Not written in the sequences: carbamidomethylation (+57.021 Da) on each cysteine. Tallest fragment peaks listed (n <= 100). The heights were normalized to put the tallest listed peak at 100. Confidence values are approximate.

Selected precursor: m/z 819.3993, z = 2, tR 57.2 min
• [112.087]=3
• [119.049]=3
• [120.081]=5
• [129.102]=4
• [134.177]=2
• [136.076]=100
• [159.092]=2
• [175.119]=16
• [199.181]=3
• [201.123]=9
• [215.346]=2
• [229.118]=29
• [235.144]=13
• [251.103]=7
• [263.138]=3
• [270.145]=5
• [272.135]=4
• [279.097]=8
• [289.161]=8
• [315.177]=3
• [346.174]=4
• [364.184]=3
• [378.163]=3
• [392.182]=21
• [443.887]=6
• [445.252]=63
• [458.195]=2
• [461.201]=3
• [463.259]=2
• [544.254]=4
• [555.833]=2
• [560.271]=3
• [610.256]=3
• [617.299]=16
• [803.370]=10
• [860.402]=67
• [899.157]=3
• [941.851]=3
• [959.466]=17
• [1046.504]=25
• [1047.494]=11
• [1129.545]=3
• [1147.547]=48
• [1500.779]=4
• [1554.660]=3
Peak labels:
175.119: y1
289.161: y3
445.252: y5
560.271: y6
617.299: y7
803.370: y8
860.402: y9
959.466: y10
1046.504: y11
1147.547: y12
229.118: b2
392.182: b3
272.135: y3-NH3
1129.545: y12-H2O
201.123: a2
364.184: a3
235.144: int YV-CO
251.103: int DY-CO
263.138: int YV
279.097: int DY
378.163: int DYV
112.087: R-NH3 immonium
136.076: Y immonium
159.092: W immonium
Candidates, best first:
* IDYVTSVGWGDGVGGR 0.99
Modifications: none | Precursor error: -0.3 ppm | Intensity explained: 86% | From protein: CoA-transferase subunit beta (gctB, A0A0B7GUQ3) | Residues: 162-177 | Measured neutral mass: 1636.784 Da | Order taken from the database: I1-D2, G12-V13

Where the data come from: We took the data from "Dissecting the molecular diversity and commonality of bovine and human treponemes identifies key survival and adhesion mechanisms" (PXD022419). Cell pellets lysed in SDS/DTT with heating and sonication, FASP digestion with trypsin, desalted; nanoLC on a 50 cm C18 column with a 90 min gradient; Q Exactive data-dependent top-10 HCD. Proteins were cut into peptides with trypsin. Spectra were acquired on Q Exactive.